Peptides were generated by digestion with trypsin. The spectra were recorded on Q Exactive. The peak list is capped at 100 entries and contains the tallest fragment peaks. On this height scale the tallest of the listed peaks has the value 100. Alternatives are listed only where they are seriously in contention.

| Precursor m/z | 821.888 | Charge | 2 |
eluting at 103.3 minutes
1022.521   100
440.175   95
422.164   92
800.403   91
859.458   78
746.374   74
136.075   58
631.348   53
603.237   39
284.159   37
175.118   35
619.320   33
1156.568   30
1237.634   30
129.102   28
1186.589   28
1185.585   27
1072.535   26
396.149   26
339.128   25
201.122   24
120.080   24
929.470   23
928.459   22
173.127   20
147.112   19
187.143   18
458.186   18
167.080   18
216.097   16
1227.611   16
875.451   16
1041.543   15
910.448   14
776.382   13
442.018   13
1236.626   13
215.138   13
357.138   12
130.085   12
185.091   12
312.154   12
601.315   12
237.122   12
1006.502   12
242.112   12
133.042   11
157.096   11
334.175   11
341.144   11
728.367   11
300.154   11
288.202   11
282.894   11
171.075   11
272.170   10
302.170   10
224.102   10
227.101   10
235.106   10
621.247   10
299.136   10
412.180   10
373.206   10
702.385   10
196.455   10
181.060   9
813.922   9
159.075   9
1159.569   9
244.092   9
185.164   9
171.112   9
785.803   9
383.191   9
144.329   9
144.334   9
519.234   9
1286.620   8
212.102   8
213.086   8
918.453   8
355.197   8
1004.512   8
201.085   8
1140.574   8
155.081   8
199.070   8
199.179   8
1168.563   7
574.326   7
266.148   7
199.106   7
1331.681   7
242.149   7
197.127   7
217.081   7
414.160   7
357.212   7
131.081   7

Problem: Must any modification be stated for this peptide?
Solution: Yes: cyclisation to pyroglutamate on the N-terminus.

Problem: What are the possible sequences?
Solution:
1. (pyro)-QSGTTYYIDTNQLR 99%

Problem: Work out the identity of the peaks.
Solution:
- y1, 175.118
- y2, 288.202
- y5, 631.348
- y6, 746.374
- y7, 859.458
- y8, 1022.521
- y9, 1185.585
- y10, 1286.620
- b2, 199.070
- b4, 357.138
- b5, 458.186
- b6, 621.247
- y6-18, 728.367
- y8-18, 1004.512
- y9-17, 1168.563
- b2-18, 181.060
- b4-18, 339.128
- b5-18, 440.175
- b6-18, 603.237
- a2, 171.075
- immonium Y, 136.075
- y9 isotope, 1186.589

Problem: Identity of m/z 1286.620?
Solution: It is y10 at m/z 1286.620: the last 10 residues (TYYIDTNQLR), charge 1+.

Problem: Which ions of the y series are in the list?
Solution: y1, y2, y5, y6, y7, y8, y9 and y10.

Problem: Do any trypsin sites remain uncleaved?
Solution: The peptide contains none.